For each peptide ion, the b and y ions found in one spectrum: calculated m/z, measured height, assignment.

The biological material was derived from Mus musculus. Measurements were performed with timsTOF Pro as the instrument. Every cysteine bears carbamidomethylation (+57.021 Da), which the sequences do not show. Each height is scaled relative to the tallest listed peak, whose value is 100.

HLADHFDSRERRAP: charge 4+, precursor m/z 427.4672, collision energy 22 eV
```
mass_to_charge: 418.688 | y: 76 | ion: b7^2
mass_to_charge: 436.246 | y: 55 | ion: y7^2
mass_to_charge: 437.214 | y: 76 | ion: b4
mass_to_charge: 493.760 | y: 67 | ion: y8^2
mass_to_charge: 540.255 | y: 68 | ion: b9^2
mass_to_charge: 567.294 | y: 54 | ion: y9^2
mass_to_charge: 574.273 | y: 36 | ion: b5
mass_to_charge: 604.776 | y: 100 | ion: b10^2
mass_to_charge: 635.824 | y: 39 | ion: y10^2
mass_to_charge: 693.337 | y: 38 | ion: y11^2
mass_to_charge: 721.342 | y: 72 | ion: b6
mass_to_charge: 728.856 | y: 55 | ion: y12^2
mass_to_charge: 836.369 | y: 41 | ion: b7
```

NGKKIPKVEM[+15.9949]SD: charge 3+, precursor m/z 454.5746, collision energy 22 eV
```
mass_to_charge: 368.112 | y: 64 | ion: y3
mass_to_charge: 383.750 | y: 84 | ion: b7^2
mass_to_charge: 411.189 | y: 90 | ion: y7^2
mass_to_charge: 428.262 | y: 45 | ion: b4
mass_to_charge: 433.285 | y: 46 | ion: b8^2
mass_to_charge: 497.155 | y: 12 | ion: y4
mass_to_charge: 497.806 | y: 70 | ion: b9^2
mass_to_charge: 541.346 | y: 23 | ion: b5
mass_to_charge: 571.324 | y: 100 | ion: b10^2
mass_to_charge: 614.840 | y: 68 | ion: b11^2
mass_to_charge: 624.337 | y: 74 | ion: y11^2
mass_to_charge: 638.398 | y: 26 | ion: b6
mass_to_charge: 724.318 | y: 25 | ion: y6
mass_to_charge: 766.493 | y: 64 | ion: b7
mass_to_charge: 821.371 | y: 43 | ion: y7
mass_to_charge: 865.562 | y: 25 | ion: b8
```

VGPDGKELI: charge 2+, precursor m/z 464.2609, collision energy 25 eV
```
mass_to_charge: 369.177 | y: 6 | ion: b4
mass_to_charge: 426.198 | y: 11 | ion: b5
mass_to_charge: 502.324 | y: 25 | ion: y4
mass_to_charge: 554.293 | y: 23 | ion: b6
mass_to_charge: 559.345 | y: 74 | ion: y5
mass_to_charge: 674.372 | y: 41 | ion: y6
mass_to_charge: 683.336 | y: 21 | ion: b7
mass_to_charge: 771.425 | y: 65 | ion: y7
mass_to_charge: 796.420 | y: 38 | ion: b8
mass_to_charge: 828.446 | y: 100 | ion: y8
```

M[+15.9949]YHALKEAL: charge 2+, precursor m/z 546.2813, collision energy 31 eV
```
mass_to_charge: 311.106 | y: 100 | ion: b2
mass_to_charge: 448.165 | y: 73 | ion: b3
mass_to_charge: 519.202 | y: 54 | ion: b4
mass_to_charge: 573.361 | y: 95 | ion: y5
mass_to_charge: 632.286 | y: 56 | ion: b5
mass_to_charge: 644.398 | y: 60 | ion: y6
mass_to_charge: 760.381 | y: 74 | ion: b6
mass_to_charge: 781.457 | y: 89 | ion: y7
mass_to_charge: 889.424 | y: 39 | ion: b7
mass_to_charge: 960.461 | y: 40 | ion: b8
```